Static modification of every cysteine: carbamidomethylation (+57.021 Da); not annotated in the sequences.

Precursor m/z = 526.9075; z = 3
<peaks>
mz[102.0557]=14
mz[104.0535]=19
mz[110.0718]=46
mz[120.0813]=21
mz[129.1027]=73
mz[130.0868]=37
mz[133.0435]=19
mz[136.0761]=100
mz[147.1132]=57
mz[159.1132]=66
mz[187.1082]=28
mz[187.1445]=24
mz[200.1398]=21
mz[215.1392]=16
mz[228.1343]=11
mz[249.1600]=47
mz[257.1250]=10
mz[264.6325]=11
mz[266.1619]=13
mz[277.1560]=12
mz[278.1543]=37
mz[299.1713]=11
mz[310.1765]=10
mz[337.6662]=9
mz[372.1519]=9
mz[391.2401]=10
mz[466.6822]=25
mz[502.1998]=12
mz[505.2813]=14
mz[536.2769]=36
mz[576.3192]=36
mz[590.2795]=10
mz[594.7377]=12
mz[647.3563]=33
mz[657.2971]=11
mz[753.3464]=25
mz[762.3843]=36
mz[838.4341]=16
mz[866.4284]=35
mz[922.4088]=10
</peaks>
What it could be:
1. HKFDECDAANIMK - 99%
Calculated monoisotopic mass: 1577.6966 Da
Mass error: +2.5 ppm
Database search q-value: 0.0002
Taxon: Plasmodium falciparum
Peak assignments:
<peaks>
mz[102.0557]=14 (imm E)
mz[104.0535]=19 (imm M)
mz[110.0718]=46 (imm H)
mz[120.0813]=21 (imm F)
mz[129.1027]=73 (y1-H2O)
mz[130.0868]=37 (y1-NH3)
mz[133.0435]=19 (imm C(cam))
mz[136.0761]=100 (unassigned)
mz[147.1132]=57 (y1)
mz[159.1132]=66 (unassigned)
mz[187.1082]=28 (unassigned)
mz[187.1445]=24 (unassigned)
mz[200.1398]=21 (int NI-CO)
mz[215.1392]=16 (unassigned)
mz[228.1343]=11 (int NI)
mz[249.1600]=47 (unassigned)
mz[257.1250]=10 (int AAN)
mz[264.6325]=11 (b4(2+))
mz[266.1619]=13 (b2)
mz[277.1560]=12 (unassigned)
mz[278.1543]=37 (y2)
mz[299.1713]=11 (int ANI)
mz[310.1765]=10 (unassigned)
mz[337.6662]=9 (unassigned)
mz[372.1519]=9 (int DAAN)
mz[391.2401]=10 (y3)
mz[466.6822]=25 (b7(2+))
mz[502.1998]=12 (b8(2+))
mz[505.2813]=14 (y4)
mz[536.2769]=36 (unassigned)
mz[576.3192]=36 (y5)
mz[590.2795]=10 (unassigned)
mz[594.7377]=12 (b10(2+))
mz[647.3563]=33 (y6)
mz[657.2971]=11 (b5)
mz[753.3464]=25 (unassigned)
mz[762.3843]=36 (y7)
mz[838.4341]=16 (unassigned)
mz[866.4284]=35 (unassigned)
mz[922.4088]=10 (y8)
</peaks>

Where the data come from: The sample analysed here came from Plasmodium falciparum 3D7. Experimental condition: strain: 3D7; material: gametocytes; extract: acid-extracted histones, in-gel digest. The protein sample was treated with trypsin for digestion. The instrument was Q Exactive Plus.